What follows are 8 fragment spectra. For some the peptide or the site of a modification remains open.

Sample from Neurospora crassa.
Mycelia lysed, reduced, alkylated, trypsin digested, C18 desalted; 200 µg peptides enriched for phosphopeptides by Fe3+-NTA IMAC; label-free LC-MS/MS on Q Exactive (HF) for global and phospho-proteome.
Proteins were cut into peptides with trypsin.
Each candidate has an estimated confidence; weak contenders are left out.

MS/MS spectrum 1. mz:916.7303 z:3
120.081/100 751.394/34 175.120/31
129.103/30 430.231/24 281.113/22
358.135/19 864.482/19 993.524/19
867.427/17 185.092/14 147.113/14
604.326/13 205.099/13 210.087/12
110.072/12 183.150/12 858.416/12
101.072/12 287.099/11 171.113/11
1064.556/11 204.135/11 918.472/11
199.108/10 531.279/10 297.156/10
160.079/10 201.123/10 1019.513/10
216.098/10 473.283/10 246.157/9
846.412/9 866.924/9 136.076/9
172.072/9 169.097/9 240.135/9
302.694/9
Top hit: MT(+79.97)PPDSATAASDNENTAEIFMNIAR via the M+1 peak
Conf.: 35%
Runners-up: MTPPDSATAAS(+79.97)DNENTAEIFMNIAR via the M+1 peak (15%); MTPPDS(+79.97)ATAASDNENTAEIFMNIAR via the M+1 peak (15%); MTPPDSAT(+79.97)AASDNENTAEIFMNIAR via the M+1 peak (10%)
Assigned peaks under the best match: 175.120 = y1, 246.157 = y2, 473.283 = y4, 604.326 = y5, 751.394 = y6, 864.482 = y7, 993.524 = y8, 1064.556 = y9, 358.135 = int(NEN), 120.081 = F immonium

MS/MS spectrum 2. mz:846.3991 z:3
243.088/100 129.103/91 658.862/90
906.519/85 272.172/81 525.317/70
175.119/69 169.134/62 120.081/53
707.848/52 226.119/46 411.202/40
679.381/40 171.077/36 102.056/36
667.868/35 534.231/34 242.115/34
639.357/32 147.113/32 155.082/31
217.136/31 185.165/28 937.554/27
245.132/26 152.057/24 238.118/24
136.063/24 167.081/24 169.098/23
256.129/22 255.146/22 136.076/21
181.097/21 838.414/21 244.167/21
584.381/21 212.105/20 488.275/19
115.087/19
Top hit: TSAATM(+15.99)SSNPGTPPFS(+79.97)PGLNPGVPR via the M+1 peak
Conf.: 90%
Assigned peaks: 175.119 = y1, 272.172 = y2, 525.317 = y5, 639.357 = y6, 906.519 = y9, 707.848 = y13++, 255.146 = y2-NH3, 488.275 = y10-H3PO4++, 658.862 = y13-H3PO4++, 171.077 = b2-H2O, 242.115 = b3-H2O, 155.082 = int(PG), 212.105 = int(NP), 238.118 = int(PGT-H2O), 256.129 = int(PGT), 120.081 = F immonium

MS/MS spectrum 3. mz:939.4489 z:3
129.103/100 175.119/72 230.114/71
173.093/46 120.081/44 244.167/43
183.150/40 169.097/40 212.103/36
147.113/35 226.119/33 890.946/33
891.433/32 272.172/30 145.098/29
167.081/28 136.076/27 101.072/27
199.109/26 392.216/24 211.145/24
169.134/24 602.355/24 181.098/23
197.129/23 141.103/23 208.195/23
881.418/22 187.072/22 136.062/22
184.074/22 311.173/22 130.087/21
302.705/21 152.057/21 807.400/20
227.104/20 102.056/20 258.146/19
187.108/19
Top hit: TAGVGESLSSPVRTSQEEVMS(+79.97)PIGSTK via the M+2 peak
Conf.: 40%
Runners-up: TAGVGESLSS(+79.97)PVRTSQEEVMSPIGSTK via the M+2 peak (5%)
Assigned peaks under the best match: 147.113 = y1, 392.216 = y4, 602.355 = y6, 881.418 = y25+++, 173.093 = b2, 230.114 = b3, 129.103 = y1-H2O, 130.087 = y1-NH3, 212.103 = b3-H2O, 311.173 = b4-H2O, 145.098 = a2, 258.146 = int(IGS), 101.072 = Q immonium, 102.056 = E immonium

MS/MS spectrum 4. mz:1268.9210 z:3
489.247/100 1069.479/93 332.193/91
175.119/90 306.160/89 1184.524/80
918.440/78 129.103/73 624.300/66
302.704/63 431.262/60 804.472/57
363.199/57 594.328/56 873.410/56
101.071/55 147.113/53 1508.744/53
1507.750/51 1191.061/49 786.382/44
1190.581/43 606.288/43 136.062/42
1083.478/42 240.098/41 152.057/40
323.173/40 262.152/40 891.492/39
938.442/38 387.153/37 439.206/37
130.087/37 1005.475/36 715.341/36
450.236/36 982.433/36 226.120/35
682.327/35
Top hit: SAVPPPM(+15.99)TAAQQMPPPQS(+79.97)PEMASGAVEESPLYVNAK via the M+1 peak
Conf.: 20%
Runners-up: SAVPPPMTAAQQM(+15.99)PPPQSPEMAS(+79.97)GAVEESPLYVNAK via the M+1 peak (15%); SAVPPPM(+15.99)TAAQQMPPPQSPEMAS(+79.97)GAVEESPLYVNAK via the M+1 peak (15%)
Assigned peaks under the best match: 147.113 = y1, 332.193 = y3, 431.262 = y4, 594.328 = y5, 804.472 = y7, 891.492 = y8, 1191.061 = y22++, 129.103 = y1-H2O, 130.087 = y1-NH3, 1190.581 = y23-H3PO4++, 323.173 = int(PPQ), 101.071 = Q immonium

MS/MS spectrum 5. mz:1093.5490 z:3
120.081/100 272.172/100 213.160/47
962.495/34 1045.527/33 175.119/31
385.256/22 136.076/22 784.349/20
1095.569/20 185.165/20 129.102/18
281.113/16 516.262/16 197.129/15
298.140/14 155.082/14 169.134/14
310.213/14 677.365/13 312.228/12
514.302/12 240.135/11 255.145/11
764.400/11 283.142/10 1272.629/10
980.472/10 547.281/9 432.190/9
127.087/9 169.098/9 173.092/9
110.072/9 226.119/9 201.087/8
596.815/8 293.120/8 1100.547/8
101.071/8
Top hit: LVVPEATEANAPVLLVYEGPSS(+79.97)PTSYEIPR
Conf.: 85%
Runners-up: LVVPEATEANAPVLLVYEGPS(+79.97)SPTSYEIPR (5%)
Assigned peaks under the best match: 175.119 = y1, 272.172 = y2, 385.256 = y3, 514.302 = y4, 677.365 = y5, 764.400 = y6, 962.495 = y8, 213.160 = b2, 312.228 = b3, 1095.569 = b11, 255.145 = y2-NH3, 516.262 = y9-H3PO4++, 1272.629 = y12-H3PO4, 185.165 = a2, 127.087 = int(GP-CO), 155.082 = int(GP), 169.098 = int(AP), 169.134 = int(VP-CO), 173.092 = int(AT), 197.129 = int(VP), 201.087 = int(EA), 283.142 = int(NAP), 298.140 = int(PEA), 310.213 = int(PVL), 136.076 = Y immonium

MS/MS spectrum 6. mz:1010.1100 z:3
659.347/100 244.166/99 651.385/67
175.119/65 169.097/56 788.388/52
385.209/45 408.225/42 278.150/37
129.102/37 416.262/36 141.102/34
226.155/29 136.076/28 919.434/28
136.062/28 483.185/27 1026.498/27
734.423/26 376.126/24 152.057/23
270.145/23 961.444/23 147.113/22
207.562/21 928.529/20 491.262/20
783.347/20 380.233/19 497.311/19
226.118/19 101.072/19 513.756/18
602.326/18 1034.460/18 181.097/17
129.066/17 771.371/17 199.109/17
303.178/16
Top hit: APTPN(+0.98)GENGKNQY(+79.97)TFDSVPPT(+79.97)PGPGVPK via the M+1 peak
Conf.: 35%
Runners-up: APTPNGEN(+0.98)GKNQY(+79.97)TFDSVPPT(+79.97)PGPGVPK via the M+1 peak (30%); APTPNGENGKNQYTFDS(+79.97)VPPT(+79.97)PGPGVPK via the M+2 peak (10%); APTPNGENGKN(+0.98)QY(+79.97)TFDSVPPT(+79.97)PGPGVPK via the M+1 peak (10%)
Assigned peaks under the best match: 147.113 = y1, 244.166 = y2, 497.311 = y5, 651.385 = y7, 1026.498 = y10, 513.756 = y10++, 788.388 = y15++, 169.097 = b2, 270.145 = b3, 129.102 = y1-H2O, 226.155 = y2-H2O, 734.423 = y8-H3PO4, 928.529 = y10-H3PO4, 141.102 = a2, 376.126 = int(PPT(+79.97)), 408.225 = int(PGPGV), 101.072 = Q immonium, 136.076 = Y immonium

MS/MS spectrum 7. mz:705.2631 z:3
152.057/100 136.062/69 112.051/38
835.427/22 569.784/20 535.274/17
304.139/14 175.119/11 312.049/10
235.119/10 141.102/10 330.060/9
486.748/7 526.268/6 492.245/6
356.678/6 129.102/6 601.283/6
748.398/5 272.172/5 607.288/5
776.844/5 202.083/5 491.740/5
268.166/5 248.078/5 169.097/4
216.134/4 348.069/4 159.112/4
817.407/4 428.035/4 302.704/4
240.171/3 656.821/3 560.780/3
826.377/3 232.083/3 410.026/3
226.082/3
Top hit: S(+79.97)VVS(+79.97)ASSAS(+79.97)DRDHDRER
Conf.: 20%
Runners-up: S(+79.97)VVS(+79.97)ASS(+79.97)ASDRDHDRER (15%); S(+79.97)VVS(+79.97)AS(+79.97)SASDRDHDRER (15%); S(+79.97)VVSAS(+79.97)SAS(+79.97)DRDHDRER (15%)
Assigned peaks under the best match: 175.119 = y1, 356.678 = y5++, 492.245 = y7++, 169.097 = b2-H3PO4, 268.166 = b3-H3PO4

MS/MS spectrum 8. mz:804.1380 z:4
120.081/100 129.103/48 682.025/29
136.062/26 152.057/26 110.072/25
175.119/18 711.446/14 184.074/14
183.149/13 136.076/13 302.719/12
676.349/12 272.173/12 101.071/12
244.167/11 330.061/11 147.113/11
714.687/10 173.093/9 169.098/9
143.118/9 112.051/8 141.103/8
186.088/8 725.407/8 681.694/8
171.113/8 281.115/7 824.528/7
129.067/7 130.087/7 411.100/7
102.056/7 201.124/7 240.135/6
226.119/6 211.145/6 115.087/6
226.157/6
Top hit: unidentified